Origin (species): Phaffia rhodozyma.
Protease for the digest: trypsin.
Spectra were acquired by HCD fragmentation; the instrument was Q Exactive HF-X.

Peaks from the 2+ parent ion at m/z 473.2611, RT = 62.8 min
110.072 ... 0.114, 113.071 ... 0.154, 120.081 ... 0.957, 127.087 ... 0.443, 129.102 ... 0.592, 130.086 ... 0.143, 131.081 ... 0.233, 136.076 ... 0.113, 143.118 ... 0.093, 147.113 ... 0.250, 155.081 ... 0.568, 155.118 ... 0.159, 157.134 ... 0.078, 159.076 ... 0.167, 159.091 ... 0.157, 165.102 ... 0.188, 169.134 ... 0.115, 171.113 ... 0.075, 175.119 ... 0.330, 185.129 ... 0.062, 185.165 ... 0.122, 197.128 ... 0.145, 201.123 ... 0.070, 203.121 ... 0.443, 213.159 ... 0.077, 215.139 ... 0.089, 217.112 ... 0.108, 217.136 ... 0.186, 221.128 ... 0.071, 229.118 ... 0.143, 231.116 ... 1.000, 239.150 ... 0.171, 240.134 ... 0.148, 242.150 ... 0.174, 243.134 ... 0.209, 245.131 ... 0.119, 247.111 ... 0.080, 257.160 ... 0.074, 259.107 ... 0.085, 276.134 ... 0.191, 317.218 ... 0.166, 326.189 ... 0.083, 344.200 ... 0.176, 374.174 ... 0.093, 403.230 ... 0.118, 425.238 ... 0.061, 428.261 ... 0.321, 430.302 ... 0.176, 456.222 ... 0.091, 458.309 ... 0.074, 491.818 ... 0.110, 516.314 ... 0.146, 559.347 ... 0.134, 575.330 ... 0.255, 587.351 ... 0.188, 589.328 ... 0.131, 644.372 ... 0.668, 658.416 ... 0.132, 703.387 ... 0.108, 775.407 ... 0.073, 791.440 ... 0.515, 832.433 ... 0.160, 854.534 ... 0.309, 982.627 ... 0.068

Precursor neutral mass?
Applying (m/z − 1.00728) × 2 yields 944.508 Da.

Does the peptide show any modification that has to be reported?
No, none.

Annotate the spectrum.
120.081 immonium F, 644.372 y6+, 155.081 b2+, 791.440 y7+, 127.087 a2+, 175.119 y1+, 276.134 int(FGA), 587.351 y5+, 242.150 int(GAL), 516.314 y4+, 403.230 y3+

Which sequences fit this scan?
GPFGALVER
Confidence in the match: 99%
Also possible: none

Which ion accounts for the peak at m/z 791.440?
The signal at m/z 791.440 is annotated y7+: the last 7 residues (FGALVER), charge 1+.